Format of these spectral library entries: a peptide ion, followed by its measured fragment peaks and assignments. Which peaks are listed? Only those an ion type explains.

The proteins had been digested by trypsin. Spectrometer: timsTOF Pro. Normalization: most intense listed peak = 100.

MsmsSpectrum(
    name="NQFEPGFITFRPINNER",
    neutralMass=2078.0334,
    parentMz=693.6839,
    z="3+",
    masses=[1946.970, 1836.933, 1818.922, 1689.869, 1671.856, 1560.824, 1543.797, 1463.772, 1406.753, 1259.685, 1146.600, 1129.570, 1028.527, 881.456, 845.438, 742.378, 703.875, 519.219, 502.194, 390.176, 243.106, 226.079],
    heights=[7, 47, 3, 26, 7, 100, 6, 12, 4, 4, 5, 2, 2, 1, 15, 6, 2, 2, 1, 1, 2, 1],
    annotation=["y16-H2O", "y15", "y15-H2O", "y14", "y14-H2O", "y13", "y13-NH3", "y12", "y11", "y10", "y9", "y9-NH3", "y8-NH3", "y7-NH3", "y14²⁺", "y6", "y11²⁺", "b4", "b4-NH3", "b3", "b2", "b2-NH3"]
)
Conf.: 99%

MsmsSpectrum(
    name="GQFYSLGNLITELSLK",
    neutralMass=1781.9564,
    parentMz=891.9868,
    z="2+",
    masses=[1782.966, 1597.884, 1450.814, 1287.751, 1200.716, 1087.632, 1069.610, 1030.612, 980.479, 963.456, 916.566, 850.367, 803.483, 790.933, 790.438, 753.354, 735.335, 696.333, 690.400, 678.321, 668.337, 644.379, 589.355, 583.248, 566.223, 565.240, 555.257, 496.218, 468.221, 460.313, 398.172, 380.157, 347.229, 333.153],
    heights=[20, 24, 23, 51, 26, 100, 4, 24, 9, 5, 19, 4, 40, 5, 3, 7, 6, 16, 42, 11, 7, 4, 12, 14, 3, 5, 4, 9, 6, 7, 7, 5, 15, 27],
    annotation=["prec", "y14", "y13", "y12", "y11", "y10", "y10-H2O", "y9", "b9", "b9-NH3", "y8", "b8-NH3", "y7", "y14-NH3²⁺", "y14-H2O²⁺", "b7", "b7-H2O", "b6", "y6", "b6-H2O", "a6", "y12²⁺", "y5", "b5", "b5-NH3", "b5-H2O", "a5", "b4", "a4", "y4", "int(FYS)", "int(FYS-H2O)", "y3", "b3"]
)
Conf.: 99%

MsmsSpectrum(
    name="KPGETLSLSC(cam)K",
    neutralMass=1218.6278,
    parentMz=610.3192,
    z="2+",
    masses=[1219.631, 1091.544, 994.491, 937.466, 913.508, 895.484, 826.464, 808.424, 713.377, 707.367, 695.376, 689.358, 546.272, 537.264, 498.255, 489.249, 394.174, 376.171, 284.125],
    heights=[100, 41, 13, 8, 9, 8, 7, 8, 8, 10, 7, 8, 12, 6, 3, 5, 8, 3, 5],
    annotation=["prec", "y10", "y9", "y8", "b9", "b9-H2O", "b8", "y7", "b7", "y6", "b7-H2O", "y6-H2O", "y10²⁺", "b10²⁺", "int(PGETL)", "y4-H2O", "y3", "y3-H2O", "int(PGE)"]
)
Conf.: 99%